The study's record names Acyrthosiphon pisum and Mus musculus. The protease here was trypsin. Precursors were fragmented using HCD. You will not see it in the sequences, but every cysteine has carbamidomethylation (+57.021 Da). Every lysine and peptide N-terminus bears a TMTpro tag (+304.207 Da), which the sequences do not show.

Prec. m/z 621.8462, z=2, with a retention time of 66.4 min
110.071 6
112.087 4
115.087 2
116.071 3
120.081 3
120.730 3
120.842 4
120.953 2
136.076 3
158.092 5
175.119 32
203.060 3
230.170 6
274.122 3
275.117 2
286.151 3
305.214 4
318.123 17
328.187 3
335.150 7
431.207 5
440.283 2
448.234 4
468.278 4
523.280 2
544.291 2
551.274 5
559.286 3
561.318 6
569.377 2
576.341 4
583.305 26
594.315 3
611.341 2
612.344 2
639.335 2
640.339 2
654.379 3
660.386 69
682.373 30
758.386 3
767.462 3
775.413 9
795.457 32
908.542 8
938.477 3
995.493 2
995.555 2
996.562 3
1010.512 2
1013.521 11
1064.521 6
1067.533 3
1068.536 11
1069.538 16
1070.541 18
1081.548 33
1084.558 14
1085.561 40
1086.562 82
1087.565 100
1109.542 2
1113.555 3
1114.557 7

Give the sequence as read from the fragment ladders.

Precursor m/z 621.8462 at 2+ works out to 1241.678 Da neutral mass.

Take water plus a proton (19.018) as the start and read the y series from the C-terminus:
y1 175.119: +156.101 = R
y2 335.150: +160.031 = C(+57.02)
y3 448.234: +113.084 = L/I
y4 561.318: +113.084 = L/I
y5 660.386: +99.068 = V
y6 775.413: +115.027 = D
Step from the last y ion to MH+: 467.27 = Y with the terminal +304.21

b series, N-terminal residue first, counted from a proton (1.007):
b1 468.278: +467.271 = Y with the terminal +304.21
b2 583.305: +115.027 = D
b3 682.373: +99.068 = V
b4 795.457: +113.084 = L/I
b5 908.542: +113.085 = L/I
Last b -> MH+ - H2O (whole peptide): 316.13 = perhaps C(+57.02) + R (order unknown)

The peptide matched here is YDVLICR; its mass is calculated as 1241.676 Da. The mass differences alone cannot distinguish L from I.

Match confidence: 99%
Peak assignments:
  175.119 y1
  335.150 y2
  448.234 y3
  561.318 y4
  660.386 y5
  775.413 y6
  468.278 b1
  583.305 b2
  682.373 b3
  795.457 b4
  908.542 b5
  158.092 y1-NH3
  318.123 y2-NH3
  431.207 y3-NH3
  544.291 y4-NH3
  758.386 y6-NH3
  440.283 a1
  654.379 a3
  767.462 a4
  328.187 int DVL
  112.087 imm. R-NH3
  136.076 imm. Y
  305.214 intact tag